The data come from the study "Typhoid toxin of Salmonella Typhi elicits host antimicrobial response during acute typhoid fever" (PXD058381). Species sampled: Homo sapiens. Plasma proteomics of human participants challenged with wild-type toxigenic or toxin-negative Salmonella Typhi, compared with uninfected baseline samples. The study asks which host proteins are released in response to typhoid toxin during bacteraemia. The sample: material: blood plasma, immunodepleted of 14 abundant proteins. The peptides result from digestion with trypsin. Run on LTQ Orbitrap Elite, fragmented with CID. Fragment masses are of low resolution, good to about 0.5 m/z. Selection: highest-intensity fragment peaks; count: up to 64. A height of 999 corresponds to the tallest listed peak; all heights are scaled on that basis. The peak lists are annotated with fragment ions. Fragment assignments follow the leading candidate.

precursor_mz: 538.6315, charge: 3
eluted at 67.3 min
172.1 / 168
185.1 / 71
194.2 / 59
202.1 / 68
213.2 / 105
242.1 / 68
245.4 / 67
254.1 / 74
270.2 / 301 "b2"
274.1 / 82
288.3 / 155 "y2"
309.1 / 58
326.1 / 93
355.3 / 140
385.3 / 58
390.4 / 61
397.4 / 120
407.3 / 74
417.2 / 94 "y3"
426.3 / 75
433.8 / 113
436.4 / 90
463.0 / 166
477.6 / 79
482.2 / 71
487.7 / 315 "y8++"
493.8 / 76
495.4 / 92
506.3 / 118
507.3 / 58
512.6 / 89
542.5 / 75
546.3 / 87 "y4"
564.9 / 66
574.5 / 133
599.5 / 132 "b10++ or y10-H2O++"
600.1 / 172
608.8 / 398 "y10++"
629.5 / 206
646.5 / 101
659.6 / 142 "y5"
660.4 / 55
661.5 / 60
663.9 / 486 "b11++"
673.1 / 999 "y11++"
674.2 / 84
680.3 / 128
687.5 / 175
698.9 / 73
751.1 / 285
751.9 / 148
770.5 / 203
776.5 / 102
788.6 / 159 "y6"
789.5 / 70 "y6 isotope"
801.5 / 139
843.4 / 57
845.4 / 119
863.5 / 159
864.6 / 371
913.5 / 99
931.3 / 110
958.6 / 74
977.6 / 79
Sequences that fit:
1. (fo)-LKEEIGKELEELR (confidence 0.65)
2. LK(fo)EEIGKELEELR (confidence 0.20)
The doubt is over which residue is modified.
Source protein: Apolipoprotein A-IV (APOA4, P06727); Residues: 98-110